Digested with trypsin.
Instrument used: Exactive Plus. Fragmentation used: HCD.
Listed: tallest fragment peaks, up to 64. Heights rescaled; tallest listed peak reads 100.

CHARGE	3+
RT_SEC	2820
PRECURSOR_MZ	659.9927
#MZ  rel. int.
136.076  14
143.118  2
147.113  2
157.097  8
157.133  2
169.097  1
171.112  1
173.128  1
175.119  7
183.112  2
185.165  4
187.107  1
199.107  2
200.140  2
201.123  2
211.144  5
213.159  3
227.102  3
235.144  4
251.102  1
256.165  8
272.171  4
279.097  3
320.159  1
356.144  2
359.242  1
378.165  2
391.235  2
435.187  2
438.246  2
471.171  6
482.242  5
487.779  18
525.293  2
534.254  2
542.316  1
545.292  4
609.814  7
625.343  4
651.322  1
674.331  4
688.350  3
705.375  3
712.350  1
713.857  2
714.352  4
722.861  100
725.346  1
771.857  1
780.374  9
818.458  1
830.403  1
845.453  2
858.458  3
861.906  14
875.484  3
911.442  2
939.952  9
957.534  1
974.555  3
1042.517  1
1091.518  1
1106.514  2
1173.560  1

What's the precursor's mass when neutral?
1976.956 Da, obtained as 3 × (m/z − 1.00728).

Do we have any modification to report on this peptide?
Negative.

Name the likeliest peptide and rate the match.
VGVYDPEEDVGIYGGRPR [0.99]

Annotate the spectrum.
136.08 = imm(Y), 143.12 = int(GI-CO), 157.10 = b2, 171.11 = int(GI), 175.12 = y1, 199.11 = int(PE-CO), 227.10 = int(PE), 251.10 = int(YD-CO), 256.17 = b3, 272.17 = y2, 279.10 = int(YD), 320.16 = int(GVY), 356.14 = int(PEE), 378.17 = int(VYD), 435.19 = int(GVYD), 438.25 = y8++, 471.17 = int(DPEE), 487.78 = y9++, 525.29 = y5-NH3, 534.25 = b5, 542.32 = y5, 545.29 = y10++, 609.81 = y11++, 674.33 = y12++, 688.35 = y6-NH3, 705.38 = y6, 713.86 = y13-H2O++, 714.35 = y13-NH3++, 722.86 = y13++, 771.86 = y14-NH3++, 780.37 = y14++, 818.46 = y7, 858.46 = y8-NH3, 861.91 = y15++, 875.48 = y8, 911.44 = y16++, 939.95 = y17++, 957.53 = y9-NH3, 974.56 = y9

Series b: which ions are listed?
b2, b3 and b5.

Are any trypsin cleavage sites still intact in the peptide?
No, none.

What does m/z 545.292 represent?
The signal at m/z 545.292 is annotated y10++: the last 10 residues (DVGIYGGRPR), charge 2+.